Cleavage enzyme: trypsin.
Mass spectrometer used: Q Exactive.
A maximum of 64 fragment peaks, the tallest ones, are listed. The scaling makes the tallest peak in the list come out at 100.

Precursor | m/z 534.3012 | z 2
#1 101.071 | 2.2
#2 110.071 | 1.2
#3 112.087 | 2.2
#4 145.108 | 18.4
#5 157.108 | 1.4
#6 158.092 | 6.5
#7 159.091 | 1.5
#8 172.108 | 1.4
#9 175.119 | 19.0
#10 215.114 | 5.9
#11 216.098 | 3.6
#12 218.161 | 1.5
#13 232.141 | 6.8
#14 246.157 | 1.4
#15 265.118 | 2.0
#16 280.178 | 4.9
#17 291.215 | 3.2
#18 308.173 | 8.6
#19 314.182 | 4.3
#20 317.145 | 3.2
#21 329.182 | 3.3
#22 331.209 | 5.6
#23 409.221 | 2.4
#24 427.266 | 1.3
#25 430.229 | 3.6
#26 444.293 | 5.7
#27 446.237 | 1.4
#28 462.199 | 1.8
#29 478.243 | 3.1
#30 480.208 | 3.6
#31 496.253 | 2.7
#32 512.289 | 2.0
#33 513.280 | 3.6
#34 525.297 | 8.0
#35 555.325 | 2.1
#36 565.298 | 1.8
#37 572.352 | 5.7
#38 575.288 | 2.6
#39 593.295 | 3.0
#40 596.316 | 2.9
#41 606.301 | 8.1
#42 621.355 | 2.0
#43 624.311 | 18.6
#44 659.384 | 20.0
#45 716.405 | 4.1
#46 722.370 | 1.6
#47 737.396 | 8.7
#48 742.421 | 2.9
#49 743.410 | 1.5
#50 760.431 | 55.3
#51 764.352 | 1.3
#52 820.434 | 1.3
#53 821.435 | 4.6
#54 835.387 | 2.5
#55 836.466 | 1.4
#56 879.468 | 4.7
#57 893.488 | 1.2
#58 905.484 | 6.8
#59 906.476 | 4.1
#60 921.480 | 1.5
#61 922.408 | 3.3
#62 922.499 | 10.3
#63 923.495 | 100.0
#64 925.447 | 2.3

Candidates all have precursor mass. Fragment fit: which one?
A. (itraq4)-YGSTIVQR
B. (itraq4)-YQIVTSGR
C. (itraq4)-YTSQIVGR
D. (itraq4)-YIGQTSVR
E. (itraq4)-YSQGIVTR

C

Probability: 0.99
Peak assignments:
  101.071 imm. Q
  112.087 imm. R-NH3
  145.108 intact tag
  157.108 y1-H2O+
  158.092 y1-NH3+
  175.119 y1+
  215.114 y2-NH3+
  216.098 int(SQ)
  232.141 y2+
  280.178 a1+
  308.173 b1+
  314.182 y3-NH3+
  317.145 int(TSQ)
  329.182 int(SQI)
  331.209 y3+
  409.221 b2+
  427.266 y4-NH3+
  430.229 int(TSQI)
  444.293 y4+
  478.243 b3-H2O+
  496.253 b3+
  525.297 precursor-H2O++
  555.325 y5-NH3+
  572.352 y5+
  596.316 a4+
  606.301 b4-H2O+
  624.311 b4+
  659.384 y6+
  737.396 b5+
  742.421 y7-H2O+
  743.410 y7-NH3+
  760.431 y7+
  836.466 b6+
  893.488 b7+